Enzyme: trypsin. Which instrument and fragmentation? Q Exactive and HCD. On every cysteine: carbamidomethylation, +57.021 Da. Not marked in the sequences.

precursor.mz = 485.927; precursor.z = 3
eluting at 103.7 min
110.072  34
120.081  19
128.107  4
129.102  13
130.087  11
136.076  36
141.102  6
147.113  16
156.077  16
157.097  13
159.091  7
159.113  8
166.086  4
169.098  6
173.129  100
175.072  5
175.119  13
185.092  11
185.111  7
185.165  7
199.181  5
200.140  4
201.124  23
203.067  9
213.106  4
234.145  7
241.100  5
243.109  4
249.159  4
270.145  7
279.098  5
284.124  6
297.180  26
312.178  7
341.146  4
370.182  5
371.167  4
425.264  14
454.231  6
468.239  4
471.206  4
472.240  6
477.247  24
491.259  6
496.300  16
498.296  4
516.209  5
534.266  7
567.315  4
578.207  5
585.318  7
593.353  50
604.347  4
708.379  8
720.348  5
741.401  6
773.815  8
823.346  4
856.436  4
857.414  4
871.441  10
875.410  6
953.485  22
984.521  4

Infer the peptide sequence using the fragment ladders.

From precursor m/z 485.927 and charge 3+, the neutral mass comes to 1454.759 Da.

y series, read from the C-terminus, beginning at water plus a proton (19.018):
y1 175.119: +156.101 = R
y2 312.178: +137.059 = H
y3 425.264: +113.086 = L/I
y4 496.300: +71.036 = A
y5 593.353: +97.053 = P
y6 708.379: +115.026 = D
y7 871.441: +163.062 = Y
y8 984.521: +113.080 = L/I
Step from the final y ion to the whole peptide (MH+): 471.25 = an unread stretch

In the b series, reading runs from the N-terminus and begins at a proton (1.007):
b2 185.092: +184.085 = perhaps P + S (order unknown)
b? 472.240: +287.148 = perhaps M + R (order unknown)

Together the steps give (184.085 Da)(287.148 Da)LYDPALHR, with each open stretch written as its mass. Read L as L or I.

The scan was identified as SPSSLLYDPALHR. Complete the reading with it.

184.085 = SP (calculated 184.085)
287.148 = SSL (calculated 287.148)
Peptide mass: 1454.752 Da (calculated).

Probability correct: 90%
Fragment ions: [(110.072, "imm H"), (136.076, "imm Y"), (157.097, "a2"), (175.119, "y1"), (185.092, "b2"), (284.124, "DPA internal"), (297.180, "y5++"), (312.178, "y2"), (341.146, "b4-H2O"), (425.264, "y3"), (454.231, "b5-H2O"), (472.240, "b5"), (496.300, "y4"), (498.296, "PSSLL internal"), (567.315, "b6-H2O"), (593.353, "y5"), (708.379, "y6"), (871.441, "y7"), (984.521, "y8")]